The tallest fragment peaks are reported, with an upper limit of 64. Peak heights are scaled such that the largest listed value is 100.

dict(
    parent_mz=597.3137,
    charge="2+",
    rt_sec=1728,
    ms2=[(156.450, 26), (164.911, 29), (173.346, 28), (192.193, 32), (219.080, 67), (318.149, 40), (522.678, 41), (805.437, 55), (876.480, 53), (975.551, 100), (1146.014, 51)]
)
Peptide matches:
- AM[Oxidation]VASGSELGKK - highly likely, 90%
Precursor mass error: +0.6 ppm
Explained intensity: 60%
Backbone bonds with an ion: 3 of 11
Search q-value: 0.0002
Protein: Adenylate kinase 2, mitochondrial (AK2, P54819)
Position in protein: 52-63
Species: Homo sapiens
Fragment assignments:
805.437	y8
876.480	y9
975.551	y10
219.080	b2
318.149	b3

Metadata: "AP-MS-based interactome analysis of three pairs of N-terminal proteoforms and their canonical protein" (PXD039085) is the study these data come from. Taxon: Homo sapiens. Recorded for this sample: strain: HEK293T; material: cells (anti-FLAG pull-down from lysate); treatment: bait EIF4A1-FLAG canonical (full-length). Proteins were proteolysed with trypsin. Fragmentation: HCD; instrument: Q Exactive HF.